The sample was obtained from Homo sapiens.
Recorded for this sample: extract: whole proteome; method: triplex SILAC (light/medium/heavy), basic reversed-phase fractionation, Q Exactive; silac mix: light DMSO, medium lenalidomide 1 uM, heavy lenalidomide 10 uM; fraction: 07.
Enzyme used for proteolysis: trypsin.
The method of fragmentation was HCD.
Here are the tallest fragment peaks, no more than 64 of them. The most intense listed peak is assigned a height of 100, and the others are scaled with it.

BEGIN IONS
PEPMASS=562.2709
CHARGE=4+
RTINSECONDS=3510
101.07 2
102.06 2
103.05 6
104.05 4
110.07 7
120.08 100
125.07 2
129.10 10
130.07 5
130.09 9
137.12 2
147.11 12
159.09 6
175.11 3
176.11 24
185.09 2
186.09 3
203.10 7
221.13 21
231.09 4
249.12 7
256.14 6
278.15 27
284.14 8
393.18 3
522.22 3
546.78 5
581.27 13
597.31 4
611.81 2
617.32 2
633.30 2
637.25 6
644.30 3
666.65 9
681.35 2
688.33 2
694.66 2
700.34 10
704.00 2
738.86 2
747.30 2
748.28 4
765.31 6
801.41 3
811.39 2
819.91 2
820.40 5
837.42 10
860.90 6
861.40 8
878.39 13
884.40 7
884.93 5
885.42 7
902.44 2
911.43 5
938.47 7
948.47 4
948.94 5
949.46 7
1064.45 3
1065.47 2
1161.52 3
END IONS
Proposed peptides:
1. FTTEEALRHPWLQDEDMK (99%)
Mods: none | Molecular formula: C99H148N26O32S | Precursor mass error: +3.2 ppm | Protein: Serine/threonine-protein kinase Chk2 (CHEK2, O96017) | Protein positions: 475-492 | Residues whose order the peaks leave open: A6-R8, P10-W11
Peak assignments: Q immonium = 101.07, E immonium = 102.06, M immonium = 104.05, H immonium = 110.07, F immonium = 120.08, y1-18 = 129.10, y1-17 = 130.09, y1 = 147.11, W immonium = 159.09, int. TT-28 = 175.11, int. TT-18 = 185.09, int. TT = 203.10, a2 = 221.13, b2 = 249.12, int. PW-28 = 256.14, y2 = 278.15, int. PW = 284.14, y3 = 393.18, y4 = 522.22, y9^2+ = 581.27, y5 = 637.25, y16^3+ = 666.65, y17^3+ = 700.34, y6-18 = 747.30, y6-17 = 748.28, y6 = 765.31, y13-17^2+ = 811.39, y13^2+ = 819.91, y13^2+ isotope = 820.40, y7 = 878.39, b8 = 948.47, y15^2+ = 948.94, y9 = 1161.52